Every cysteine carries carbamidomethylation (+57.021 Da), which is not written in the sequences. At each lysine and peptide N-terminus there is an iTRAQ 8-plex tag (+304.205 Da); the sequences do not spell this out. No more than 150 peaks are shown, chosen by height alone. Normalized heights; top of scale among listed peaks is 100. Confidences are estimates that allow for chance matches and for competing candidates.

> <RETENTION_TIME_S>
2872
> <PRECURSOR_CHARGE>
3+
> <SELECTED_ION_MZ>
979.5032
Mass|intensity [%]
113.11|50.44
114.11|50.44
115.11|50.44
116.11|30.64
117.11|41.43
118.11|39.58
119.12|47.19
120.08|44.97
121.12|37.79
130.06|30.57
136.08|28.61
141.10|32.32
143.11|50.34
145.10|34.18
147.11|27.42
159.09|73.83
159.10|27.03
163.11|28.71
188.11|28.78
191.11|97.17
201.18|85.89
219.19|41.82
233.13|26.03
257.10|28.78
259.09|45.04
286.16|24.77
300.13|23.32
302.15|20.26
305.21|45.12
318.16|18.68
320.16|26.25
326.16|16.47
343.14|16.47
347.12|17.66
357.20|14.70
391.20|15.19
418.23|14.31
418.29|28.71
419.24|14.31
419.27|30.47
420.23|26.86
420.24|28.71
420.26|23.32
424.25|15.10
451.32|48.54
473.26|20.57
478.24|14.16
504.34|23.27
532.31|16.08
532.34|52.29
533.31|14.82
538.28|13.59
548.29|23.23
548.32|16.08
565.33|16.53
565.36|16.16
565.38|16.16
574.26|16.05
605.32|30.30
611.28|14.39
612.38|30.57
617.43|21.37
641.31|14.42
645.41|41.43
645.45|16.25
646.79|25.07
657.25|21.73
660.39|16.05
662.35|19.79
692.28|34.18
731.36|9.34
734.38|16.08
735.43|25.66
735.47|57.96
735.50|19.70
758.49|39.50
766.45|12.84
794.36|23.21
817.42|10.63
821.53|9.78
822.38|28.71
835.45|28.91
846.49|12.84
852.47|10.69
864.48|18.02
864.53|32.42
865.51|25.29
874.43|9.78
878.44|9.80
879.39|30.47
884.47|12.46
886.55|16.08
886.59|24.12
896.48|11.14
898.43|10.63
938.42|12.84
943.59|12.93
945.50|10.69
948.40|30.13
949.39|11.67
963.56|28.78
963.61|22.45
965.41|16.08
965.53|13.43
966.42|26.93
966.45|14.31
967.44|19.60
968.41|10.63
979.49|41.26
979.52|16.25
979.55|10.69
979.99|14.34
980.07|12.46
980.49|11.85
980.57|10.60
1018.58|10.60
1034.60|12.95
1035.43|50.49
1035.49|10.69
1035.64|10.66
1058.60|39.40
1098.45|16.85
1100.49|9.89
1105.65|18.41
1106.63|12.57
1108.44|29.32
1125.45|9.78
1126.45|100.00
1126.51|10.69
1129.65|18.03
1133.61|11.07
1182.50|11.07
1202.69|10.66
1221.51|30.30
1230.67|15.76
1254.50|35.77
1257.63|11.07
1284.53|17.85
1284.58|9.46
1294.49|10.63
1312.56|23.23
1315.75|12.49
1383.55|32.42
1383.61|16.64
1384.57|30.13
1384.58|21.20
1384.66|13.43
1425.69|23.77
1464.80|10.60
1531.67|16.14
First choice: DQGGCGSCWAFSTIAAVEGINK [99%]
Formula: C112[13C]14H198N34[15N]2O40S2
Monoisotopic mass: 2935.4418 Da
Explained intensity: 31%
Neutral mass: 2935.488 Da
Annotated peaks:
- 451.32: y1
- 565.36: y2
- 735.47: y4
- 963.56: y6
- 1034.60: y7
- 1105.65: y8
- 660.39: y10^2+
- 420.24: b1
- 548.29: b2
- 605.32: b3
- 822.38: b5
- 879.39: b6
- 966.42: b7
- 1126.45: b8
- 1312.56: b9
- 1383.55: b10
- 846.49: y5-18
- 424.25: y5-17^2+
- 948.40: b7-18
- 949.39: b7-17
- 1108.44: b8-18
- 1284.53: a9
- 979.49: precursor^3+
- 159.09: imm. W
- 305.21: cleaved tag
- 113.11: reporter
- 114.11: reporter
- 115.11: reporter
- 116.11: reporter
- 117.11: reporter
- 118.11: reporter
- 119.12: reporter
- 121.12: reporter

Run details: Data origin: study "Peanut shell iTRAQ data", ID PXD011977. This one is from Arachis hypogaea. Sample conditions: run type: fraction series; material: shell; extract: high-pH reversed-phase peptide fraction; itraq channels: mixed treatment conditions. Proteins were cut into peptides with trypsin. Acquisition instrument: TripleTOF 5600.